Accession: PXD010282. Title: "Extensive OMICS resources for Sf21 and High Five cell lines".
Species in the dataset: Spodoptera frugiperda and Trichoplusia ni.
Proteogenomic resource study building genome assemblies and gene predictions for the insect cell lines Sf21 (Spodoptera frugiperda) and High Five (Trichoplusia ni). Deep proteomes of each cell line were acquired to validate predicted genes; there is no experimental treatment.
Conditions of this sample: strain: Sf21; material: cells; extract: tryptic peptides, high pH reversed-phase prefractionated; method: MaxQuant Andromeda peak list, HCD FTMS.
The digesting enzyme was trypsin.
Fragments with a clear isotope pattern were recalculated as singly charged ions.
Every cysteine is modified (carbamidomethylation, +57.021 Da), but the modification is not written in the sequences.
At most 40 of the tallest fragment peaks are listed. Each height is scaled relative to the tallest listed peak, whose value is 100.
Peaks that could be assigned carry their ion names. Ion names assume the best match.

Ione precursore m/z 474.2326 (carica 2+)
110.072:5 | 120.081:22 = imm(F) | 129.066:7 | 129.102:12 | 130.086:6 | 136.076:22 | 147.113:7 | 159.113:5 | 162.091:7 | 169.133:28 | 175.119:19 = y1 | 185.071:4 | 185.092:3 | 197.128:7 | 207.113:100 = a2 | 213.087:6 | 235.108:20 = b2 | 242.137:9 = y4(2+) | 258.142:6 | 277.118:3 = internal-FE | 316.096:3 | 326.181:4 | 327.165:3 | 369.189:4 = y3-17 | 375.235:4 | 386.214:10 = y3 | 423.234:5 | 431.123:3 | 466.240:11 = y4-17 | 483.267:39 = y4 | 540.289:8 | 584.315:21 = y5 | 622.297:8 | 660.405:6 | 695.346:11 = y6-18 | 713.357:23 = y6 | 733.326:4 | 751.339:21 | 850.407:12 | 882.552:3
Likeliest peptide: SFETPPNR, firm
Modifications: none
Formula: C41H62N12O14
Precursor error: -0.2 ppm
Share of listed intensity explained: 58%
Bonds covered: 5 of 7
Source protein: 5'-3' exoribonuclease 1 (LOC118281725, A0A9R0F1X0)
Residues: 1404-1411
Organism: Spodoptera frugiperda
Neutral mass: 946.451 Da
Order taken from the database: S1-F2, P6-N7